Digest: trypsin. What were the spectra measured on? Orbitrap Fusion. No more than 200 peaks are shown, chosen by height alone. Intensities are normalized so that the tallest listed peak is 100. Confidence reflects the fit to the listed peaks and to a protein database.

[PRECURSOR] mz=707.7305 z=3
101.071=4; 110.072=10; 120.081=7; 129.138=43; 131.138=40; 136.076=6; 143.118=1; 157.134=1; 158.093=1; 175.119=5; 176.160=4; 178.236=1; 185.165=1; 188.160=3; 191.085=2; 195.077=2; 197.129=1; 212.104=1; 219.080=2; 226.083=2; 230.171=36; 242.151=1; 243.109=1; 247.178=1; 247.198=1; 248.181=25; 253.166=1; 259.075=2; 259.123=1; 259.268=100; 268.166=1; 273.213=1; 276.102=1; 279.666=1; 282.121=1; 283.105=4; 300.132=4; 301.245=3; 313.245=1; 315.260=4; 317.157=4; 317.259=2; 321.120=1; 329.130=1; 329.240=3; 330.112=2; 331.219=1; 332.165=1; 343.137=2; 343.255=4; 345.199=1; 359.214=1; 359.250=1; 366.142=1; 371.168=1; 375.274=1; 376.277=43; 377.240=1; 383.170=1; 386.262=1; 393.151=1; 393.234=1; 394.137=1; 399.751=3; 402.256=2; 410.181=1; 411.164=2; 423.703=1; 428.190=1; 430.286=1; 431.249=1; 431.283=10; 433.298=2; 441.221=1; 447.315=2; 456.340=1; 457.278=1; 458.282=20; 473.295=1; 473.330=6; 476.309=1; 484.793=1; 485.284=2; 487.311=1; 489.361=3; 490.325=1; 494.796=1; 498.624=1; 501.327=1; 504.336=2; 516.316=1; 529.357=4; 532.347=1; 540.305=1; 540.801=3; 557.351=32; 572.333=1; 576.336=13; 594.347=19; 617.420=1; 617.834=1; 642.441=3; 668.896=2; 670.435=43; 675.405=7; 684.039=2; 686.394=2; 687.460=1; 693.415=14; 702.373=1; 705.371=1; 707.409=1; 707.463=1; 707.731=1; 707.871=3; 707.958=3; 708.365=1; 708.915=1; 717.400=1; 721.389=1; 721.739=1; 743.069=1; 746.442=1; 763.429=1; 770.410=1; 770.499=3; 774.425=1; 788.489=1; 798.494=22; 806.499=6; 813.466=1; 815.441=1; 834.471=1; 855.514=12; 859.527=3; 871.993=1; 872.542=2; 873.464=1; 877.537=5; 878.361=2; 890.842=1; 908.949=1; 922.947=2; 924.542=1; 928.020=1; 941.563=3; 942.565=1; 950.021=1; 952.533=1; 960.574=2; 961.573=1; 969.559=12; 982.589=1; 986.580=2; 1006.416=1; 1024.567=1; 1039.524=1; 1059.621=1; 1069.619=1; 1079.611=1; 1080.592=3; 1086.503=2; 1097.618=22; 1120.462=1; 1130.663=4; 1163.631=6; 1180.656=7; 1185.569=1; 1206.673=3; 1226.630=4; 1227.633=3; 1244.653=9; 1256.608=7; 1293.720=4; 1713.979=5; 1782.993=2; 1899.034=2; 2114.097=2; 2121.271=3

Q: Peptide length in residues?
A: 14 residues long.

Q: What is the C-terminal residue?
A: K = lysine.

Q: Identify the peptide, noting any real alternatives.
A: {"[+229.1629]-IDVIQGNQM[+15.9949]ALVW[+31.9898]K[+229.1629]": "fairly confident"}

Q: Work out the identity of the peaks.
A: Imm-Q at 101.071 | reporter ion at 129.138 | reporter ion at 131.138 | int. M[+15.9949]A-CO at 191.085 | int. M[+15.9949]A at 219.080 | intact tag at 230.171 | int. IQ at 242.151 | int. NQ at 243.109 | int. QM[+15.9949] at 276.102 | int. QGN at 300.132 | a1+ at 315.260 | int. M[+15.9949]AL at 332.165 | b1+ at 343.255 | y1-NH3+ at 359.250 | y1+ at 376.277 | int. QGNQ at 428.190 | a2+ at 430.286 | b2+ at 458.282 | a3+ at 529.357 | b3+ at 557.351 | y2-H2O+ at 576.336 | y2+ at 594.347 | a4+ at 642.441 | b4+ at 670.435 | y3-H2O+ at 675.405 | y3+ at 693.415 | p+++ at 707.731 | a5+ at 770.499 | y4-H2O+ at 788.489 | b5+ at 798.494 | y4+ at 806.499 | b6+ at 855.514 | y5+ at 877.537 | a7+ at 941.563 | a7+ isotope at 942.565 | b7-NH3+ at 952.533 | y6-CH4SO+ at 960.574 | y6-CH4SO+ isotope at 961.573 | b7+ at 969.559 | y6+ at 1024.567 | a8+ at 1069.619 | b8-H2O+ at 1079.611 | b8-NH3+ at 1080.592 | b8+ at 1097.618 | b9-CH4SO+ at 1180.656 | b9+ at 1244.653

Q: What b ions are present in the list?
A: b1, b2, b3, b4, b5, b6, b7, b8 and b9.

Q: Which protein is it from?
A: Spore coat protein I (cotI, O34656), residues 48 to 61.

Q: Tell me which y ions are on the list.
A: y1, y2, y3, y4, y5 and y6.